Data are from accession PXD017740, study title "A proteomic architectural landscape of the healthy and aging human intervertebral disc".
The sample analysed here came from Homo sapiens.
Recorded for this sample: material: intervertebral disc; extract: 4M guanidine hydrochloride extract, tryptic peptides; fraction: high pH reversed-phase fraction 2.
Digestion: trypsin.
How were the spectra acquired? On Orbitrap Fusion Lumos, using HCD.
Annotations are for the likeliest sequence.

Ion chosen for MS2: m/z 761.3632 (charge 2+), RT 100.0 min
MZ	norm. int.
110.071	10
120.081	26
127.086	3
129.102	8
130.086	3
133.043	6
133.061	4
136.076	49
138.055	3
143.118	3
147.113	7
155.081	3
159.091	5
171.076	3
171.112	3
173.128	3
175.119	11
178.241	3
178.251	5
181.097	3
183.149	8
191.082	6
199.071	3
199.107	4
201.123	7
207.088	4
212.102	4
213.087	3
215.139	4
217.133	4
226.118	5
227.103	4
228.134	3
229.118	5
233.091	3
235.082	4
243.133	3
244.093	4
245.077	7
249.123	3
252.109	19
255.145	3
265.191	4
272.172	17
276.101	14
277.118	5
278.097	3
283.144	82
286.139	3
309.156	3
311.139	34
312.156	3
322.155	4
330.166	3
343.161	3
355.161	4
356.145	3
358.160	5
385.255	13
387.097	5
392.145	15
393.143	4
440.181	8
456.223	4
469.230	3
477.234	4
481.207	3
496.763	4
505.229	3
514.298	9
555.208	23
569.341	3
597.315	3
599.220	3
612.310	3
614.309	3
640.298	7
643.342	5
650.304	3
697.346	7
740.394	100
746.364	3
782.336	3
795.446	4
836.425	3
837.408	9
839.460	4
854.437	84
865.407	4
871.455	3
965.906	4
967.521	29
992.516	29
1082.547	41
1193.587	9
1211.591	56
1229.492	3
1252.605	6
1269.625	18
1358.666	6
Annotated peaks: y(1) (175.119), y(2) (272.172), y(3) (385.255), y(4) (514.298), y(5) (643.342), y(6) (740.394), y(7) (854.437), y(8) (967.521), y(9) (1082.547), y(10) (1211.591), y(11) (1358.666), b(2) (311.139), b(3) (440.181), b(4) (555.208), b(6) (782.336), y(2)-NH3 (255.145), y(7)-H2O (836.425), y(7)-NH3 (837.408), y(10)-H2O (1193.587), a(2) (283.144), PE-CO internal (199.107), DI-CO internal (201.123), NP internal (212.102), EL-CO internal (215.139), PE internal (227.103), IN internal (228.134), DI internal (229.118), EL internal (243.133), ED internal (245.077), FE-CO internal (249.123), FE internal (277.118), DIN internal (343.161), PEE internal (356.145), EDI internal (358.160), FED internal (392.145), PEEL internal (469.230), FEDI internal (505.229), imm. F (120.081), imm. Y (136.076)
Proposed peptide: YFEDINPEELPR
Match probability: 99%
Modifications: none
Molecular formula: C69H100N16O23
Intensity explained: 69%
Backbone bonds with an ion: 11 of 11
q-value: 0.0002
From protein: Lactosylceramide 4-alpha-galactosyltransferase (A4GALT, Q9NPC4)
Species: Homo sapiens
Observed mass: 1520.712 Da
Residues whose order the peaks leave open: none